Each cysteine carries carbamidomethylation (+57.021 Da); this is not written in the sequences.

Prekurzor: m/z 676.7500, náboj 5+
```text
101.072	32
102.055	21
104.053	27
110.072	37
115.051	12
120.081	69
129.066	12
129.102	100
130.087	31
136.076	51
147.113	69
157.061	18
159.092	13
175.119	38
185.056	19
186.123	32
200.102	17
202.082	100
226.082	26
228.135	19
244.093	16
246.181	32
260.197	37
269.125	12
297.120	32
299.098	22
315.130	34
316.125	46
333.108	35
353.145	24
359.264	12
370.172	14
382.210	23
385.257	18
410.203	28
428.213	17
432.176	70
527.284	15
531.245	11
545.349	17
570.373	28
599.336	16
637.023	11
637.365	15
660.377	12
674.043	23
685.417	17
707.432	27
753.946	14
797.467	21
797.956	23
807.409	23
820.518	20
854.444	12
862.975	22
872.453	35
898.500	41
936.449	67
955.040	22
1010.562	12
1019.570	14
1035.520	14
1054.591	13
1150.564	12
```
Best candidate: ENALVQMADGNQAQLAMSHLNGHKLHGKPIR picked at isotope +1
Confidence: 50%
Alternatives: ENALVQMADGN(deam)QAQLAMSHLNGHKLHGKPIR (15%); ENALVQMADGNQ(deam)AQLAMSHLNGHKLHGKPIR (10%); ENALVQ(deam)MADGNQAQLAMSHLNGHKLHGKPIR (10%)
Observed mass: 3378.714 Da (M+1 peak)
Explained peaks for the leading candidate: y1 175.119 | y3 385.257 | y5 570.373 | y6 707.432 | y7 820.518 | y12++ 685.417 | y13++ 753.946 | y14++ 797.467 | y15++ 862.975 | y16++ 898.500 | y16+++ 599.336 | y17++ 955.040 | y17+++ 637.023 | y19++ 1054.591 | b2 244.093 | b3 315.130 | b4 428.213 | b5 527.284 | y18-NH3++ 1010.562 | b2-H2O 226.082 | b3-H2O 297.120 | b4-H2O 410.203 | a1 102.055 | Imm-Q 101.072 | Imm-M 104.053 | Imm-H 110.072

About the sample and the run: Taxonomy: Homo sapiens. Sample details: material: peripheral blood mononuclear cells; treatment: inflammatory stimulation; extract: nuclear proteins; method: Q Exactive LC-MS/MS. For digestion, trypsin was used. Precursors were fragmented using HCD.